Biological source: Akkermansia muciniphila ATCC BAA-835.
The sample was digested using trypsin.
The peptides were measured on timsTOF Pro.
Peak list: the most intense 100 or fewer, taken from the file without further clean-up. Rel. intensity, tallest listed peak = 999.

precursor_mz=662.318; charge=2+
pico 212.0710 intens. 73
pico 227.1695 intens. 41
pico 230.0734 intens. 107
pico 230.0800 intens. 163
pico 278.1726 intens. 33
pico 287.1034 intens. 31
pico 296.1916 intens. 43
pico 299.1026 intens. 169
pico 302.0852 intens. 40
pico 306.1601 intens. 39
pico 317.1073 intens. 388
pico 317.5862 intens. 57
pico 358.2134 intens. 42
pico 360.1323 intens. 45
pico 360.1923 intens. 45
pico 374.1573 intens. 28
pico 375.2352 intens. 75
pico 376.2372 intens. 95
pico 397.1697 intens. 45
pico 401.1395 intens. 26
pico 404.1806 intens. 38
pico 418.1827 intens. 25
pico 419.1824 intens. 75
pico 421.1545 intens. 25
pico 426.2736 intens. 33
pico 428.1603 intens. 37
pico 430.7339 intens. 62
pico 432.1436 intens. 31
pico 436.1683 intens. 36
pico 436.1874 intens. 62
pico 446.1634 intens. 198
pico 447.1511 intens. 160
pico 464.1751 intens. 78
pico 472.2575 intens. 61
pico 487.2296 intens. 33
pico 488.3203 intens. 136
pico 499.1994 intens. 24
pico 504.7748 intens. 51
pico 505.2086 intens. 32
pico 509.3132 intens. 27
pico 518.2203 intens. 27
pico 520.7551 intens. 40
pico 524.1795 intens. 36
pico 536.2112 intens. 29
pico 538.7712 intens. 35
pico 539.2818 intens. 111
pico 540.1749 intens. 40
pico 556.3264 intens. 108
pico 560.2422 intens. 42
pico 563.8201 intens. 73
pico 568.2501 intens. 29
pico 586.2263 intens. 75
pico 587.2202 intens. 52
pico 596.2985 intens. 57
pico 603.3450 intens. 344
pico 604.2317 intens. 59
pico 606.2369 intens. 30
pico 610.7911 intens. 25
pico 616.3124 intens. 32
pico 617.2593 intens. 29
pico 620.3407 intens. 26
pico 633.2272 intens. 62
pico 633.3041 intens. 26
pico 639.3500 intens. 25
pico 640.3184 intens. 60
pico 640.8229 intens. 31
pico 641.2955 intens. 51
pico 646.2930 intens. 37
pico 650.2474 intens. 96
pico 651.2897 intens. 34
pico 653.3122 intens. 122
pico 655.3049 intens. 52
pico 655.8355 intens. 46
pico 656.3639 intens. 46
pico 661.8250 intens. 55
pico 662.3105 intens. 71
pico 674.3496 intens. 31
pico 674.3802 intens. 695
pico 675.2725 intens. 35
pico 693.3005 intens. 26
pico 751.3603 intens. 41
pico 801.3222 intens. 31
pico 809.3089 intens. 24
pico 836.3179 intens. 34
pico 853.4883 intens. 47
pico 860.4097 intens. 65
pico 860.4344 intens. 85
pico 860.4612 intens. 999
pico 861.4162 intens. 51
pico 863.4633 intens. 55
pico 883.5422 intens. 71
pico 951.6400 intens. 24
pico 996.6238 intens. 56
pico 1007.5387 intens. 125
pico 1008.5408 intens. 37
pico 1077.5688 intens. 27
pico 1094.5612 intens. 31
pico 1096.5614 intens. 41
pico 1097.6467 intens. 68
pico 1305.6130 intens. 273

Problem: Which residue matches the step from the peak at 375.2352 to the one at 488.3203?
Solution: They sit 113.0851 apart, and that matches leucine or isoleucine (L/I) (residue mass 113.0841).

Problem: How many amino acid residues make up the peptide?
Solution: It has 11 residues.

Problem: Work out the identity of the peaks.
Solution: 375.24 y3+ +VTR | 488.32 y4+ +L | 603.35 y5+ +D | 674.38 y6+ +A | 860.46 y7+ +W | 430.73 y7++ | 1007.54 y8+ +F | 1094.56 y9+ +S | 230.08 b2+ +DN | 317.11 b3+ +S | 464.18 b4+ +F | 650.25 b5+ +W | 836.32 b7+ +AD | 358.21 y3-NH3+ | 656.36 y6-H2O+ | 538.77 y9-H2O++ | 596.30 y10-NH3++ | 299.10 b3-H2O+ | 446.16 b4-H2O+ | 447.15 b4-NH3+ | 633.23 b5-NH3+ | 653.31 precursor-H2O++ | 1008.54 y8+ 13C

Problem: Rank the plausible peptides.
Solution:
- DNSFWADLVTR (high)

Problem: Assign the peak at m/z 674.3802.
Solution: The signal at m/z 674.3802 is annotated y6+: the last 6 residues (ADLVTR), charge 1+.